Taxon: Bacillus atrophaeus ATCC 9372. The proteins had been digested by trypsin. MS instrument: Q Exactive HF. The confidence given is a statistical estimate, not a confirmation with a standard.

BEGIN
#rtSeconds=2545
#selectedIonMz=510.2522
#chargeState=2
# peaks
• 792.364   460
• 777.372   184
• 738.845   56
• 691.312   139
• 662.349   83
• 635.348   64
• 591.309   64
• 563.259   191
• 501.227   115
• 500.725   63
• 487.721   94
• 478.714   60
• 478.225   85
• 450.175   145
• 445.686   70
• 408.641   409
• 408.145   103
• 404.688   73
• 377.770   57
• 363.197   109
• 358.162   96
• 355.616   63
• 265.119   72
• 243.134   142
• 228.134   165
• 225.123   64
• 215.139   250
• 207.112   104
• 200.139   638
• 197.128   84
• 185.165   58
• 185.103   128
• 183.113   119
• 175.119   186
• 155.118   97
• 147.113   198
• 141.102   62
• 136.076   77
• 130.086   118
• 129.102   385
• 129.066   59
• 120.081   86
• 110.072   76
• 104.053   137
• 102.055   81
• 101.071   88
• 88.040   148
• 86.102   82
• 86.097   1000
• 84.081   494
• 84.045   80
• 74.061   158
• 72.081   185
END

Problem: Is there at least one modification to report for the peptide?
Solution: Yes, the peptide is modified: carbamidomethylation on C6.

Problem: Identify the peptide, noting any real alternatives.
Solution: NLTQIC(+57.02)DR 99%

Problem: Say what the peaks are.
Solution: [(74.061, "imm. T"), (84.045, "imm. Q-NH3"), (86.097, "imm. L/I"), (88.040, "imm. D"), (101.071, "imm. Q"), (175.119, "y_1"), (200.139, "a_2"), (228.134, "b_2"), (450.175, "y_3"), (563.259, "y_4"), (691.312, "y_5"), (792.364, "y_6")]

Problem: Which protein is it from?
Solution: CsbB (BATR1942_01865, A0ABN3Z5Z7), residues 56 to 63.

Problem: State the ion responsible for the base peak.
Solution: At m/z 86.097 the ion is imm. L/I, which denotes the immonium ion of leucine or isoleucine.